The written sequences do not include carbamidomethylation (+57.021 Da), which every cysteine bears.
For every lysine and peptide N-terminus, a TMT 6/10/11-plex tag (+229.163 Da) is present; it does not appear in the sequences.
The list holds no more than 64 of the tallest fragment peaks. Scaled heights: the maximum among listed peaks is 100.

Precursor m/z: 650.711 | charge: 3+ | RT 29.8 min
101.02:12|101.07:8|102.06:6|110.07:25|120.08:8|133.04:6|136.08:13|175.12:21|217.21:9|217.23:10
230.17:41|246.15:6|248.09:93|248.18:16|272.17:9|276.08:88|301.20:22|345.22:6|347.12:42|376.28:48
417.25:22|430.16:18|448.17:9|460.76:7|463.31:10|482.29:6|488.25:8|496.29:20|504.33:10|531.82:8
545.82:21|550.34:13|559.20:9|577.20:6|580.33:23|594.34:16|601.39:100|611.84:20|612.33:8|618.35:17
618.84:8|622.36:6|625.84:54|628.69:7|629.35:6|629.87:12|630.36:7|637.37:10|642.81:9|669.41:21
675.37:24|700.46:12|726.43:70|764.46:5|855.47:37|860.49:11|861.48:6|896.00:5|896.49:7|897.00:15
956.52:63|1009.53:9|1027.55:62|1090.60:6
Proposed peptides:
1. KMDSAVCVPQK, secure, 99%
Modifications: only the fixed ones
Explained intensity: 31%
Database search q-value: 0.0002
Measured neutral mass: 1949.111 Da
Order not shown by the fragments: K1-D3
Assigned peaks: 101.07 = Q immonium, 133.04 = C(cam) immonium, 230.17 = intact tag, 301.20 = y3 2+, 376.28 = y1, 417.25 = b3 2+, 460.76 = b4 2+, 496.29 = b5 2+, 504.33 = y2, 545.82 = b6 2+, 601.39 = y3, 625.84 = b7 2+, 675.37 = b8 2+, 700.46 = y4, 860.49 = y5

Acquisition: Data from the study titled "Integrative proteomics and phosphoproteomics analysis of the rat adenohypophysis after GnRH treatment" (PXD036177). The sample is from Rattus norvegicus. Recorded for this sample: material: adenohypophysis; multiplexed conditions: negative control and GnRH (gonadorelin) treated. Digestion: trypsin. Which instrument and fragmentation? Q Exactive HF and HCD.